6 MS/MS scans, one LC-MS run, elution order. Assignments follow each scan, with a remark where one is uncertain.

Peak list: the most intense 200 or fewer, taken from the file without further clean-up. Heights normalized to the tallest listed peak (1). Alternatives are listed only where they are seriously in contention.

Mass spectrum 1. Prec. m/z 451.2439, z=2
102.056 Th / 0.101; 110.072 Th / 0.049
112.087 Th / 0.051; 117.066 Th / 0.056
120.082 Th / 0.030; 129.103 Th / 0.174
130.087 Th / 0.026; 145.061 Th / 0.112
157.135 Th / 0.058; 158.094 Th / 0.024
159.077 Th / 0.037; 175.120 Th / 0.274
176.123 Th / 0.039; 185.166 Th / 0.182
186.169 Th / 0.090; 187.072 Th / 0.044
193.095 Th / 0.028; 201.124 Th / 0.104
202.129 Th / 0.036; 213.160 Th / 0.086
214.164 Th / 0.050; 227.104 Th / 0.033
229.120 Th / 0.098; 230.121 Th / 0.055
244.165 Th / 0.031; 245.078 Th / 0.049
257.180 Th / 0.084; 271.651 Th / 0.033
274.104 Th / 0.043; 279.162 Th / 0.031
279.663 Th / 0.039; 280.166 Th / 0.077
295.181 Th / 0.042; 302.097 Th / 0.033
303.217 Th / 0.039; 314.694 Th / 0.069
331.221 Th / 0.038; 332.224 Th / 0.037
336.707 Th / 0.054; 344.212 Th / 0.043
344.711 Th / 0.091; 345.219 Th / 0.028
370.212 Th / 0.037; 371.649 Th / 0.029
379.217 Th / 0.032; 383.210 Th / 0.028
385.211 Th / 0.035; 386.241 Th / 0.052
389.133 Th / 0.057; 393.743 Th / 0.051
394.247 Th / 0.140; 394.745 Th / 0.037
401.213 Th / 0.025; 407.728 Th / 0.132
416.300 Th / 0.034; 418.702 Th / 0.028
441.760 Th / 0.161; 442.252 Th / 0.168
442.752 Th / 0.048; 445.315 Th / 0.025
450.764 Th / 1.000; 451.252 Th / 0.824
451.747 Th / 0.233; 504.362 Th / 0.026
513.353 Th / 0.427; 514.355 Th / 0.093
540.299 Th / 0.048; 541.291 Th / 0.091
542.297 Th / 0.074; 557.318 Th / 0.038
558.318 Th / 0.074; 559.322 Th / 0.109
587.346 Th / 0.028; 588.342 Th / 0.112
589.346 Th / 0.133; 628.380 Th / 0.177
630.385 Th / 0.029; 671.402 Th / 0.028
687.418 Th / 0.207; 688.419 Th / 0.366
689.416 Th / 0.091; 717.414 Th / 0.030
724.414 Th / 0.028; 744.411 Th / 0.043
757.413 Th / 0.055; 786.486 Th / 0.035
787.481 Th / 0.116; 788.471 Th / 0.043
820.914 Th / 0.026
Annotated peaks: 175.120 = y1; 628.380 = y5; 407.728 = y7++; 145.061 = b2; 102.056 = E immonium; 314.694 = y5++; 117.066 = a2; 757.413 = y6; 112.087 = R-NH3 immonium; 274.104 = b3; 303.217 = y2; 176.123 = y1 isotope; 370.212 = y6-H2O++; 379.217 = y6++; 158.094 = y1-NH3
Interpretation: SGEPVEKR [about even]
Neutral mass: 900.473 Da

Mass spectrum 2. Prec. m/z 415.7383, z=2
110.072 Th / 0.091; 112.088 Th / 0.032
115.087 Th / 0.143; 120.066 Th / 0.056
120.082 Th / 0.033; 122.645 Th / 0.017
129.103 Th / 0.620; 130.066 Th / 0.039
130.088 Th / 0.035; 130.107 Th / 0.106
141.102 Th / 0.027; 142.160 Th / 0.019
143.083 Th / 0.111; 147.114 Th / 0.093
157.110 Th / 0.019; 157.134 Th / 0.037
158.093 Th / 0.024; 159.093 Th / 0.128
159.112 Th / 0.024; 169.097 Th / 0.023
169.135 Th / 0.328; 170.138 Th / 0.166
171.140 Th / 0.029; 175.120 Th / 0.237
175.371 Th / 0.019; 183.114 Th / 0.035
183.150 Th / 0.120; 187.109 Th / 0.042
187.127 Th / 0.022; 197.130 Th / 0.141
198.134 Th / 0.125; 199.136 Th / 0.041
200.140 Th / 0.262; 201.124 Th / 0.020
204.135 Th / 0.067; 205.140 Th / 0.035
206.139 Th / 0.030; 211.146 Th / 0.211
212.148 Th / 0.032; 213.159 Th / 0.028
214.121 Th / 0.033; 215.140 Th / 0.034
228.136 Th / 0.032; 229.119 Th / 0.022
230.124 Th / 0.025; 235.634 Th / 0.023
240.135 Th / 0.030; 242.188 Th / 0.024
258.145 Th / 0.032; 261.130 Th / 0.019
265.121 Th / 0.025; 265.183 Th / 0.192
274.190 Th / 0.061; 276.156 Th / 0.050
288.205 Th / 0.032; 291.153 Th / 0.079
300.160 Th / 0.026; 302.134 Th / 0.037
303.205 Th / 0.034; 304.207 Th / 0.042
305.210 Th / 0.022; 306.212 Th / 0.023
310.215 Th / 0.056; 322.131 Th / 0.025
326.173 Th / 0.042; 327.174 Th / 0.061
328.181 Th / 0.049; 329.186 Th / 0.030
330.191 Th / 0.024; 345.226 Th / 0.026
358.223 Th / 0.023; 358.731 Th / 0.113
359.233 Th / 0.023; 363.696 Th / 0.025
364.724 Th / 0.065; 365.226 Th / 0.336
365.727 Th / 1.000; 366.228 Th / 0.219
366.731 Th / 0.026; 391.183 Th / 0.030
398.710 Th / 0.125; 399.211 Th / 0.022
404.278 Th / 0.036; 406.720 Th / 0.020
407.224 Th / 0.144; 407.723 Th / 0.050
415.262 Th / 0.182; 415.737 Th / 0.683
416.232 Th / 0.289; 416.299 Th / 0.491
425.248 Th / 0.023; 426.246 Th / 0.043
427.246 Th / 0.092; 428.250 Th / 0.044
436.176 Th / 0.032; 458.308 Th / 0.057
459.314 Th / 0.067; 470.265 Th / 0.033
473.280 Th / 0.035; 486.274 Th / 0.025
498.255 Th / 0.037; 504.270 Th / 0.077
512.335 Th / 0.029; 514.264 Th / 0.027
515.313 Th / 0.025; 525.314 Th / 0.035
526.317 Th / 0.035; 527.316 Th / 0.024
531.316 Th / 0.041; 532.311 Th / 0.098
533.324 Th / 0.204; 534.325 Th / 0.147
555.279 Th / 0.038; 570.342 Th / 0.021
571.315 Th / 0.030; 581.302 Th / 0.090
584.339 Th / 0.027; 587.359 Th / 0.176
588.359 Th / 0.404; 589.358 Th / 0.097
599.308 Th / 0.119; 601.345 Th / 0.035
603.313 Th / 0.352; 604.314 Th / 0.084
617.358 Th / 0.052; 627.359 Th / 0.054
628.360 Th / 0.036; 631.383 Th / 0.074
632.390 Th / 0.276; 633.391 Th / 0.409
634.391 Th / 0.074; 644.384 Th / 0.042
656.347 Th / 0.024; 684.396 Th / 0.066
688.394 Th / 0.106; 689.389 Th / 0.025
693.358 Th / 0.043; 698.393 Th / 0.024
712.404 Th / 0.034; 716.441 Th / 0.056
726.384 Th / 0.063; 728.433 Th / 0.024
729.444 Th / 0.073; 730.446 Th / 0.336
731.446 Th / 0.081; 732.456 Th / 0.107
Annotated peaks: 415.737 = precursor++; 129.103 = y1-H2O; 407.224 = precursor-NH3++; 115.087 = a2; 143.083 = b2; 130.107 = y1-H2O isotope; 688.394 = y6; 147.114 = y1; 504.270 = y4; 617.358 = y5; 276.156 = y2; 407.723 = precursor-NH3++ isotope; 130.088 = y1-NH3; 214.121 = b3; 258.145 = y2-H2O; 391.183 = y3
Interpretation: AAAILDEK [highly likely]
Elemental formula: C36H63N9O13
Monoisotopic mass: 829.4545 Da
Neutral mass: 829.462 Da
Order taken from the database: none

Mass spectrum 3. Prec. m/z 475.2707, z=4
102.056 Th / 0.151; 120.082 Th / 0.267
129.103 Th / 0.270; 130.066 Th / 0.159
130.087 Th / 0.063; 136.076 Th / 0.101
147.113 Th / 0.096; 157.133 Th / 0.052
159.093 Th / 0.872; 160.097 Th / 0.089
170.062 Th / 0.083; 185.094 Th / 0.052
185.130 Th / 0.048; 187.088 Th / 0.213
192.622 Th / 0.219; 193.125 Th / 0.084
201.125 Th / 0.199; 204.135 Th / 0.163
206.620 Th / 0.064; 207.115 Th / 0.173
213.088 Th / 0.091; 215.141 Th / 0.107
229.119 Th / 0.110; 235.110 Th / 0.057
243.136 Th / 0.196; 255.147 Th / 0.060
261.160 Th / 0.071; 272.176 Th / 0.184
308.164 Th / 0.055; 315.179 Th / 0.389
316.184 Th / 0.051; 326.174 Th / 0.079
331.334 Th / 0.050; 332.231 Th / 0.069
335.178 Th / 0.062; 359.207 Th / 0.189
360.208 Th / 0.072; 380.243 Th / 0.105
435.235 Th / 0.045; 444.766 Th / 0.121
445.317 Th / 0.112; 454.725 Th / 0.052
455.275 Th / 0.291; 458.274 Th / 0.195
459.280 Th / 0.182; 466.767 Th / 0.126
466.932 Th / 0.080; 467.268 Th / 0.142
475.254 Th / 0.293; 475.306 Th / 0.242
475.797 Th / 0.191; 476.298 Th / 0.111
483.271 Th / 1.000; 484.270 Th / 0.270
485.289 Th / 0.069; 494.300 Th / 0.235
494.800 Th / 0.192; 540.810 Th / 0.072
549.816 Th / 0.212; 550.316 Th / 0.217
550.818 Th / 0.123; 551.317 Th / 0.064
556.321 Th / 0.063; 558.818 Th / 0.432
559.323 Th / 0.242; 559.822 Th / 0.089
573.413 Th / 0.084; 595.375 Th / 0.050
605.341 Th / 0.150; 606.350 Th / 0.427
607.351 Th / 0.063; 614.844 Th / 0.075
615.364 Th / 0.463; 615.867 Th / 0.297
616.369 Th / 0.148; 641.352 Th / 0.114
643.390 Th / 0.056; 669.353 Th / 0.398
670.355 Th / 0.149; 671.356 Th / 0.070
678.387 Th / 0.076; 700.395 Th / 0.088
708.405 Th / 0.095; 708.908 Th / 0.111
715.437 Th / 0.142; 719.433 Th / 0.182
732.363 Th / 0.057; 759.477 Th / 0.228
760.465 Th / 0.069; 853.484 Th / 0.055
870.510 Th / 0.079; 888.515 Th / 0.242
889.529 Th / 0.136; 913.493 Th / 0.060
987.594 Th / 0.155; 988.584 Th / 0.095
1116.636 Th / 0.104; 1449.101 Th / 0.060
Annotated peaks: -
Interpretation: unknown
Neutral mass: 1897.054 Da

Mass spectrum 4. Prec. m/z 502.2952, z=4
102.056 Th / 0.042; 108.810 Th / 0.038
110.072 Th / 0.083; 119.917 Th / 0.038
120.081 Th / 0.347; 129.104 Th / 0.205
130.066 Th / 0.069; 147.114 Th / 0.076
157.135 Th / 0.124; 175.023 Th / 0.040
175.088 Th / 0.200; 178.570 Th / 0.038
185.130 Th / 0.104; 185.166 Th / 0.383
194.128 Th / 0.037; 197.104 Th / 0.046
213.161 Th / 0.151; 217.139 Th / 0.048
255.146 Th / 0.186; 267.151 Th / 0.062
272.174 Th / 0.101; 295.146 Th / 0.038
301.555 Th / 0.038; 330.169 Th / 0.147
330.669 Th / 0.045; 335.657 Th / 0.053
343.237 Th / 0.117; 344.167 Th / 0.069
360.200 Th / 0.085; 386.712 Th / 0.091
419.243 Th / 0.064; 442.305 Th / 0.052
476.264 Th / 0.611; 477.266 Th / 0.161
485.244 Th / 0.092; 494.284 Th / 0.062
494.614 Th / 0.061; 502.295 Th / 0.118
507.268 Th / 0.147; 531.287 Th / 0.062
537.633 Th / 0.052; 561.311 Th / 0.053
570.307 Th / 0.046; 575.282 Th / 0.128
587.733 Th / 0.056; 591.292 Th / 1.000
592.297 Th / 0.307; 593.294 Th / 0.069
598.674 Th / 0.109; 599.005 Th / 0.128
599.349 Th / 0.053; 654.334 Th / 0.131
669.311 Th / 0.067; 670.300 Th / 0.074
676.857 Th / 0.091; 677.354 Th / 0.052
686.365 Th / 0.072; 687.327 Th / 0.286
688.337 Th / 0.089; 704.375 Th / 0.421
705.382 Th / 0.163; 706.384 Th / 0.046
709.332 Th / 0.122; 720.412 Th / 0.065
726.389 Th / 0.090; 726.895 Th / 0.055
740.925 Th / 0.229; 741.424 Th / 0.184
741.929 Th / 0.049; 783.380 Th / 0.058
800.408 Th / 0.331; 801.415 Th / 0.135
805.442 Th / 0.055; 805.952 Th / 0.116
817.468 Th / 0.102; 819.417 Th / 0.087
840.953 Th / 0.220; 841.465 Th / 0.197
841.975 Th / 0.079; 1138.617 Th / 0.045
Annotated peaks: 185.166 = a2; 740.925 = y13++; 129.104 = y1-H2O; 741.424 = y13++ isotope; 213.161 = b2; 599.005 = y16+++ isotope; 502.295 = precursor++++; 343.237 = y3; 598.674 = y16+++; 110.072 = H immonium; 147.114 = y1; 494.284 = y13+++; 805.442 = y14++; 442.305 = y4; 741.929 = y13++ 2nd isotope; 102.056 = E immonium
Interpretation: IVLAEPIRSLGHYDVPVK [highly likely]
Elemental formula: C93H152N24O25
Monoisotopic mass: 2005.1360 Da
Neutral mass: 2005.152 Da
Order taken from the database: I1-V2, L3-A4, P6-D14, P16-V17

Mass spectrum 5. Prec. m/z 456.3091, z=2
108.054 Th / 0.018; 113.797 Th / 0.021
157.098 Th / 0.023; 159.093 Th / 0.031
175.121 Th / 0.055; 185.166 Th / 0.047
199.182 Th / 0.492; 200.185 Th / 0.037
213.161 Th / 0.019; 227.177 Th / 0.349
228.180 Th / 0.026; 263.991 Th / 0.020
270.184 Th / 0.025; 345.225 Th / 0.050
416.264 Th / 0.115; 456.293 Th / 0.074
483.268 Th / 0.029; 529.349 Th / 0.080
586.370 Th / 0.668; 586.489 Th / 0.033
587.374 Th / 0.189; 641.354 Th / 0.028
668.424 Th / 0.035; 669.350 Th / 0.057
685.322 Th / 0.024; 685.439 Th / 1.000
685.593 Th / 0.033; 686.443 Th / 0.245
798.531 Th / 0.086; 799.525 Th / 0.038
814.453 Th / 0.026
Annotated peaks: 685.439 = y7; 586.370 = y6; 199.182 = a2; 227.177 = b2; 686.443 = y7 isotope; 587.374 = y6 isotope; 416.264 = y4; 798.531 = y8; 529.349 = y5; 175.121 = y1; 345.225 = y3; 185.166 = int LV-CO; 200.185 = a2 isotope; 228.180 = b2 isotope; 270.184 = int LVG; 157.098 = int VG; 213.161 = int LV
Interpretation: LLVGLAGLR [almost certain]
Elemental formula: C42H78N12O10
Monoisotopic mass: 910.5964 Da
Neutral mass: 910.604 Da
Order taken from the database: G7-L8

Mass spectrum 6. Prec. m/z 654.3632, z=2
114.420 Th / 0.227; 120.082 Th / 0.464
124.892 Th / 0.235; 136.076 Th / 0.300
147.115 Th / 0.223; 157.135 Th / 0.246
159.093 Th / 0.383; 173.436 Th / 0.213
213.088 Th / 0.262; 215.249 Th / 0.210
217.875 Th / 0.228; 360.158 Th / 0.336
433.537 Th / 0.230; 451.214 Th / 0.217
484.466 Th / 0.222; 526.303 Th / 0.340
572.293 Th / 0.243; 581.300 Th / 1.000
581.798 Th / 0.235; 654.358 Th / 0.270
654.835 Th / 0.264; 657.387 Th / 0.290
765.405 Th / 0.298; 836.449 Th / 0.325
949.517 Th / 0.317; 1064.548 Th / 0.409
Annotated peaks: -
Interpretation: not identified
Neutral mass: 1306.712 Da

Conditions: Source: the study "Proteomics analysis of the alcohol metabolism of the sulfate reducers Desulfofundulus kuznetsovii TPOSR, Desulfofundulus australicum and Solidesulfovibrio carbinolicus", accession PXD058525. The sample: material: cells; genotype: wild type; treatment: electron donor: ethanol; dose: 20 mM; medium: sulfate basal medium with cobalt and vitamin B12; time: mid-exponential phase. The protein sample was treated with trypsin for digestion. Measured on Orbitrap Exploris 480 (HCD).